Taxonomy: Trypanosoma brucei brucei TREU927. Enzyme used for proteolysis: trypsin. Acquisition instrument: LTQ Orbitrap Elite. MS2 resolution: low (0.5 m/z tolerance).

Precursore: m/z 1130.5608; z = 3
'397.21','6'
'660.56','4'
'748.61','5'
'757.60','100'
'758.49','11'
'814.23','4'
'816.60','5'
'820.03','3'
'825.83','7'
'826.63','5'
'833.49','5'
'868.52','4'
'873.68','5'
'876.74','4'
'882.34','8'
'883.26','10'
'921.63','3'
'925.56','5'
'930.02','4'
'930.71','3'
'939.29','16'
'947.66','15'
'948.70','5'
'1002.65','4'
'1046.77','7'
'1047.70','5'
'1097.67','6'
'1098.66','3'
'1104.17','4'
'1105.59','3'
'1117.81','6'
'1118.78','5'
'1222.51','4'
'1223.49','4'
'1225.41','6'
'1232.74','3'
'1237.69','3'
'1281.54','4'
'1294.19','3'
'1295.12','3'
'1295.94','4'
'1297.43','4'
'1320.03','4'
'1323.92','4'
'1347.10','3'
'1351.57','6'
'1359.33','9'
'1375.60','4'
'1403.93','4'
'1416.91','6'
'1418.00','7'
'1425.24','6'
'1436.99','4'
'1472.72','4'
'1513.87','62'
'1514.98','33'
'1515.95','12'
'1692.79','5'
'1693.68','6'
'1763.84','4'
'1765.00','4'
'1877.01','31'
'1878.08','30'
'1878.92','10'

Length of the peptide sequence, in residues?
The peptide is 32 residues long.

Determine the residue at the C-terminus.
That is arginine (R).

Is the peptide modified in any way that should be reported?
Yep: carbamidomethylation on C9.

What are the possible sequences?
LDISLVGSC[Carbamidomethyl]QHFDGYALPPSDAVATDITSLAR
Match probability: 0.99
Other contenders: none close

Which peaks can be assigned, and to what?
y6	660.56
y16(2+)	814.23
b16-H2O(2+)	873.68
y8	876.74
b16(2+)	882.34
b17(2+)	939.29
y9	947.66
y9 isotope	948.70
y10	1046.77
y10 isotope	1047.70
y11	1117.81
y11 isotope	1118.78
y23(2+)	1223.49
y12	1232.74
y14	1416.91
y14 isotope	1418.00
y15	1513.87
y15 isotope	1514.98
b15	1692.79
b15 isotope	1693.68
b16	1763.84
b16 isotope	1765.00
b17	1877.01
b17 isotope	1878.08

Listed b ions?
b15, b16 and b17.

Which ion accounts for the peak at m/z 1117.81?
The annotation at m/z 1117.81 is y11, which stands for the last 11 residues (AVATDITSLAR), charge 1+.

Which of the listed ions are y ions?
y6, y8, y9, y10, y11, y12, y14, y15, y16 and y23.